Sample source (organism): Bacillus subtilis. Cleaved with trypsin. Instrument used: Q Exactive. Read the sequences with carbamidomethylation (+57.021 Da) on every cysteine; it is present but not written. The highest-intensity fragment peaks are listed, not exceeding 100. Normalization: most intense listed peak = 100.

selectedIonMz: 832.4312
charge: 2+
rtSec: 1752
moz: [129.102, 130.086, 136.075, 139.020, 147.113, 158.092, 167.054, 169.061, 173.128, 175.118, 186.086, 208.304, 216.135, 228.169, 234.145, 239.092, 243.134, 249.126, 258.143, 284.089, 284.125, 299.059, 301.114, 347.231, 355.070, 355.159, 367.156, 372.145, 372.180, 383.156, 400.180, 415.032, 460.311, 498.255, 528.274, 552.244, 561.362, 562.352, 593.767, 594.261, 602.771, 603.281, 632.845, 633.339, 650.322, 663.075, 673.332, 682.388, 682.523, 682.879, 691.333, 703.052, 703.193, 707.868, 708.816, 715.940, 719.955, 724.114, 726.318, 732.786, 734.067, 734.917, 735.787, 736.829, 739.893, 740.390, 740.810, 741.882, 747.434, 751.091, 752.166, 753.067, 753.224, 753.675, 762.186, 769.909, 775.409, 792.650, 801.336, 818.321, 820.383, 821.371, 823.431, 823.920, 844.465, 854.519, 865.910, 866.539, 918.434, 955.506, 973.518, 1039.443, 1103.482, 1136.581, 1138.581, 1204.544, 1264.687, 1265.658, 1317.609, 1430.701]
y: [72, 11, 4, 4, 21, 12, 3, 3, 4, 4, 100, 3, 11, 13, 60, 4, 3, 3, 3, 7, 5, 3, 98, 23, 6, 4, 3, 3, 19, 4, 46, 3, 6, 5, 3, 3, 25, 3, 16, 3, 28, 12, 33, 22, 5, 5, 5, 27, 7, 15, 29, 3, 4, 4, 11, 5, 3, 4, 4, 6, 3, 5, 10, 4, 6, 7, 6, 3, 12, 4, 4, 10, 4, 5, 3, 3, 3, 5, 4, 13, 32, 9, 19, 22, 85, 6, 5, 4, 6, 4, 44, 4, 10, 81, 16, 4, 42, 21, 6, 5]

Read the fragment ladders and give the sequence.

The precursor at m/z 832.4312, charge 2+, has a neutral mass of 1662.848 Da.

y-ion series, C-terminus onward, starting at 19.018 (water plus a proton):
y1 147.113: +128.095 = K
y2 234.145: +87.032 = S
y3 347.231: +113.086 = L/I
y4 460.311: +113.080 = L/I
y5 561.362: +101.051 = T
y 747.434: +186.072 = a gap, perhaps W, or A + D, or E + G
y 973.518: +226.084 = a gap, perhaps E + P
y 1136.581: +163.063 = Y
y 1264.687: +128.106 = K
Delta mass, final y ion to intact peptide (MH+): 399.17 = a gap, left open

Take a proton (1.007) as the start and read the b series from the N-terminus:
b2 186.086: +185.079 = a gap, perhaps A + N, or G + Q
b3 301.114: +115.028 = D
b4 400.180: +99.066 = V
b5 528.274: +128.094 = K
b6 691.333: +163.059 = Y
b7 820.383: +129.050 = E
b 1103.482: +283.099 = a gap, left open
b 1204.544: +101.062 = T
b 1317.609: +113.065 = L/I
b 1430.701: +113.092 = L/I
Remaining mass between the last b ion and MH+ - H2O: 215.14 = a gap, perhaps K + S

b 820.383 plus y 747.434 differs from the neutral mass plus two protons by 97.05 = P

Partial sequence: {185.079}DVKYEP{186.072}TLLSK. L = Leu or Ile.

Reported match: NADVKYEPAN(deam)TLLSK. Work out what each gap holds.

185.079 Da is NA, whose residues add up to 185.080.
186.072 Da is AN(deam), whose residues add up to 186.064.
The peptide's calculated mass is 1662.846 Da.

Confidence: probable
Identified fragments: 186.086 [b2]; 301.114 [b3]; 844.465 [y8]; 1136.581 [y10]; 129.102 [y1-H2O]; 234.145 [y2]; 400.180 [b4]; 973.518 [y9]; 1264.687 [y11]; 632.845 [y11++]; 820.383 [b7]; 691.333 [b6]; 602.771 [b11++]; 682.388 [y12++]; 561.362 [y5]; 347.231 [y3]; 823.920 [precursor-NH3++]; 147.113 [y1]; 823.431 [precursor-H2O++]; 593.767 [b11-H2O++]; 228.169 [VK internal]; 747.434 [y7]; 158.092 [a2]; 216.135 [y2-H2O]; 130.086 [y1-NH3]; 1103.482 [b10]; 284.089 [b3-NH3]; 740.390 [y13++ M+1]; 460.311 [y4]; 1317.609 [b12]; 739.893 [y13++]; 650.322 [b12-H2O++]; 498.255 [PAN(deam)TL internal]; 284.125 [PAN(deam) internal]; 1430.701 [b13]; 673.332 [b6-H2O]; 1204.544 [b11]; 955.506 [y9-H2O]; 136.075 [imm(Y)]; 383.156 [b4-NH3]; 528.274 [b5]; 775.409 [y14++]; 552.244 [b10++]; 169.061 [b2-NH3]; 594.261 [b11-NH3++]